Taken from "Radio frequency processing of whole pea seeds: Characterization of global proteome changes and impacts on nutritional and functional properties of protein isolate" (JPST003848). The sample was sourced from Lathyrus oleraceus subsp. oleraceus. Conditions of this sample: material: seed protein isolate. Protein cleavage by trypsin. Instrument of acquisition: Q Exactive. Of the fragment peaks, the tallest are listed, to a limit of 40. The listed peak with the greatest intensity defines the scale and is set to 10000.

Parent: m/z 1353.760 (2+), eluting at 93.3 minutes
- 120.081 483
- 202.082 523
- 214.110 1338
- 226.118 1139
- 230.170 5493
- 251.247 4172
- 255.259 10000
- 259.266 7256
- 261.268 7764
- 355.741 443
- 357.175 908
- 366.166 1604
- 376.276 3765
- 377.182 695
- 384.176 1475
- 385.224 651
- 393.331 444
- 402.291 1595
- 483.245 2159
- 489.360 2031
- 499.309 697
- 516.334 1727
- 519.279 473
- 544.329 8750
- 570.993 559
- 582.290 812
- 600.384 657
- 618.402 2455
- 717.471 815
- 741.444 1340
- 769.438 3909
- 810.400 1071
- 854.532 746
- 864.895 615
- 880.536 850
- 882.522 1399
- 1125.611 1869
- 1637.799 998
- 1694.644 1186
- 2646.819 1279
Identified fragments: 376.276 = y1, 489.360 = y2, 618.402 = y3, 717.471 = y4, 880.536 = y5, 544.329 = b2, 769.438 = b4, 882.522 = b5, 1125.611 = b7, 402.291 = a1, 516.334 = a2, 741.444 = a4, 854.532 = a5, 357.175 = int. LQD, 377.182 = int. VNY, 582.290 = int. PQLQD, 120.081 = immonium F, 230.170 = intact tag
Match: (tmt)-K(lac)NPQLQDLDIFVNYVEIK(tmt), 0.75 or something else, 0.25